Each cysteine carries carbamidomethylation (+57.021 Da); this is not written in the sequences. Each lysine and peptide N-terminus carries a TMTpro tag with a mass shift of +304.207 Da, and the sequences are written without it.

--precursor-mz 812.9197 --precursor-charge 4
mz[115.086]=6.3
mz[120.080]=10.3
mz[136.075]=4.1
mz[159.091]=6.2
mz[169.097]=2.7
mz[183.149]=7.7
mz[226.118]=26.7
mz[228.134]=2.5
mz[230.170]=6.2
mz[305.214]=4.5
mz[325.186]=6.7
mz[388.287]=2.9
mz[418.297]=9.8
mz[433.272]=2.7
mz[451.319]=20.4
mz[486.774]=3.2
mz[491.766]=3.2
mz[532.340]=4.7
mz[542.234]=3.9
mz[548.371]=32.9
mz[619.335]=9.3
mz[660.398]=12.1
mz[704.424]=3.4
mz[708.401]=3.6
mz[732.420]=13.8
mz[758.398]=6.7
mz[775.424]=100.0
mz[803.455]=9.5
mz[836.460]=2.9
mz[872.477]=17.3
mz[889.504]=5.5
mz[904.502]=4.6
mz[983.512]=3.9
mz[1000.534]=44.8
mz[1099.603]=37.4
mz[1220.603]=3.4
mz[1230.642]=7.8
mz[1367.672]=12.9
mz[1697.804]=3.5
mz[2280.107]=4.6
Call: QEGIATSDNFMQAFLNVLEQCPK (99%)
Modified residues: only the fixed ones | Theoretical neutral mass: 3247.6503 Da | Explained intensity: 29% | Backbone bonds with an ion: 12 of 22 | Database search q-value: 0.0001 | Observed mass: 3247.650 Da
Assigned peaks:
m/z 451.319: y1
m/z 548.371: y2
m/z 708.401: y3
m/z 836.460: y4
m/z 433.272: b1
m/z 619.335: b3
m/z 732.420: b4
m/z 803.455: b5
m/z 904.502: b6
m/z 1220.603: b9
m/z 1367.672: b10
m/z 1697.804: b13
m/z 704.424: a4
m/z 120.080: imm(F)
m/z 305.214: whole tag

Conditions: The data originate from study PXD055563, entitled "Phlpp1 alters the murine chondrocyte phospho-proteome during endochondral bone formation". The sample was prepared from Mus musculus. Conditions of this sample: material: chondrocytes; extract: total protein (unenriched); fraction: 12. Enzyme used for proteolysis: trypsin. The data come from Orbitrap Fusion Lumos.